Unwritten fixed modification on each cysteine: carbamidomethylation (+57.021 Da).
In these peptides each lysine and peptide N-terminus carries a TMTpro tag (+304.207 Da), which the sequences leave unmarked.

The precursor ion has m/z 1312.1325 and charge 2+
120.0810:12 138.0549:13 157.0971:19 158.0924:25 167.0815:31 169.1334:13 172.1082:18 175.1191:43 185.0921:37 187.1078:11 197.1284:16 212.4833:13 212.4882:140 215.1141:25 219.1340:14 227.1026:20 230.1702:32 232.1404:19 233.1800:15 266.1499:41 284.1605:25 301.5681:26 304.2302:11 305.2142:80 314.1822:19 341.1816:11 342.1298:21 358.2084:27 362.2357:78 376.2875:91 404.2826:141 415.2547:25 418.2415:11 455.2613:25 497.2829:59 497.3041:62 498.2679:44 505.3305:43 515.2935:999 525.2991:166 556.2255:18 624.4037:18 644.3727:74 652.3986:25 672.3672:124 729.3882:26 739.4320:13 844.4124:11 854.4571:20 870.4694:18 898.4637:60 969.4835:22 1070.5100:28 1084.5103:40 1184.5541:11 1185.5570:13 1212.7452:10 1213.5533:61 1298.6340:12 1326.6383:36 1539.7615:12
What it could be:
1. VTFSDDDEIINPEDVDPSVGR: very strong
Calculated mass: 2622.2622 Da
Precursor error: -4.5 ppm
Matched intensity: 69%
Order not fixed by the main ion series: P12-E13, V15-D16, S18-V19
Marked peaks: {"175.1191": "y1", "232.1404": "y2", "418.2415": "y4", "515.2935": "y5", "729.3882": "y7", "844.4124": "y8", "1070.5100": "y10", "1184.5541": "y11", "1539.7615": "y14", "404.2826": "b1", "505.3305": "b2", "652.3986": "b3", "739.4320": "b4", "854.4571": "b5", "969.4835": "b6", "1084.5103": "b7", "1213.5533": "b8", "1326.6383": "b9", "158.0924": "y1-17", "215.1141": "y2-17", "314.1822": "y3-17", "497.2829": "y5-18", "498.2679": "y5-17", "376.2875": "a1", "624.4037": "a3", "1185.5570": "a8", "157.0971": "internal-VG", "167.0815": "internal-PS-18", "185.0921": "internal-PS", "187.1078": "internal-SV", "227.1026": "internal-PE", "266.1499": "internal-PSV-18", "284.1605": "internal-PSV", "341.1816": "internal-PSVG", "342.1298": "internal-PED", "556.2255": "internal-PEDVD", "120.0810": "imm(F)", "305.2142": "cleaved tag"}

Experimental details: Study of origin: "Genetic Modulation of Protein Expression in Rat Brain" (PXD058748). The biological material was derived from Rattus norvegicus. Sample conditions: material: whole brain. Digestion of the proteins employed trypsin. Instrument: Orbitrap Fusion (fragmentation by HCD).